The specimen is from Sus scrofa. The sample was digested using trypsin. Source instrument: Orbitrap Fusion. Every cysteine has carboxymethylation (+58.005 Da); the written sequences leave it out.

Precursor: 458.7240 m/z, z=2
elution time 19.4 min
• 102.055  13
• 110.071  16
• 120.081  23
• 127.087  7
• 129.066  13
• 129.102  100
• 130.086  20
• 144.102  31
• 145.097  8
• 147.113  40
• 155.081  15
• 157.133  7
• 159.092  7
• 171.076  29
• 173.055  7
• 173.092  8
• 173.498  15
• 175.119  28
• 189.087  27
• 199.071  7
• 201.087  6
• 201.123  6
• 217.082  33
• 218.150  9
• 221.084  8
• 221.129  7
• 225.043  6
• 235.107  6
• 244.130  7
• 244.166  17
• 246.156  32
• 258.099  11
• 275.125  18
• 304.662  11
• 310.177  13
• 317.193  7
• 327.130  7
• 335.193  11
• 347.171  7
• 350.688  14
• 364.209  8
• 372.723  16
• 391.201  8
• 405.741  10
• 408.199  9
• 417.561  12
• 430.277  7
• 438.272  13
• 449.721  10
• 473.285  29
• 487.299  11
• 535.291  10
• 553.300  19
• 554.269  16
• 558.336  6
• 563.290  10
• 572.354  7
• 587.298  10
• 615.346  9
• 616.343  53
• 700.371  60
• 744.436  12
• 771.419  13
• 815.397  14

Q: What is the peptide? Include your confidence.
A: {"TDFDKYK": "99%"}

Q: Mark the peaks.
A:
147.113  y(1)
310.177  y(2)
438.272  y(3)
553.300  y(4)
700.371  y(5)
350.688  y(5)^2
815.397  y(6)
408.199  y(6)^2
217.082  b(2)
129.102  y(1)-H2O
130.086  y(1)-NH3
535.291  y(4)-H2O
199.071  b(2)-H2O
189.087  a(2)
449.721  p-H2O^2
391.201  internal-FDK
120.081  imm(F)

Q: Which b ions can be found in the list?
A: b2.

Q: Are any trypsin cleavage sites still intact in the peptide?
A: 1 altogether: after K5.

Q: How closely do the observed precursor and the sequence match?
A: A theoretical m/z of 458.7242 puts the error at -0.4 ppm.